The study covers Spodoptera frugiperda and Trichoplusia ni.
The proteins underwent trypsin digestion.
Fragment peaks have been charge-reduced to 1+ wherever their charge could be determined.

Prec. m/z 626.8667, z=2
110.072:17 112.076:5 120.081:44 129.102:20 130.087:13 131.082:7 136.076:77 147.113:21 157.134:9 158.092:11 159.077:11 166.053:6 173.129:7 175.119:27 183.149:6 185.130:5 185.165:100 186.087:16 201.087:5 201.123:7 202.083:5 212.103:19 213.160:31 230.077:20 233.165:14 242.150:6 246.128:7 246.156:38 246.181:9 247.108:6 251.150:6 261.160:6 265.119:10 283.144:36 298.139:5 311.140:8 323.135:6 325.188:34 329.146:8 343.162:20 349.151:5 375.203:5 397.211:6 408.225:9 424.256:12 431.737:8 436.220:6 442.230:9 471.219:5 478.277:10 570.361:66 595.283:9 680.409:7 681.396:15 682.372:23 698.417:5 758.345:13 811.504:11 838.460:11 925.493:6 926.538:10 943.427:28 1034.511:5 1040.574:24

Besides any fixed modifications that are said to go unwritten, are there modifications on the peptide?
No modification to report.

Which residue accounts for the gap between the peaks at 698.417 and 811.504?
Here the gap is 113.087, a match for leucine or isoleucine (L/I) with its residue mass of 113.084.

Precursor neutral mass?
1251.719 Da, found by subtracting 1.00728 from the m/z and multiplying the difference by 2.

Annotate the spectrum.
y1-H2O (129.102), y1-NH3 (130.087), y1 (147.113), a2 (185.165), b2 (213.160), y2 (246.181), int(PNI) (325.188), int(VND) (329.146), int(NDI) (343.162), int(PNIV) (424.256), b4 (442.230), int(NDIQ) (471.219), y5 (570.361), y6-NH3 (681.396), y6 (698.417), y7 (811.504), y8 (926.538), y9 (1040.574)

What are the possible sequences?
LVNDIQPNIVK
Assignment confidence: firm

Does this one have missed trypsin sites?
Missed sites: 0.

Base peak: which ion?
m/z 185.165 is labelled a2, which refers to the first 2 residues (LV), charge 1+, minus CO.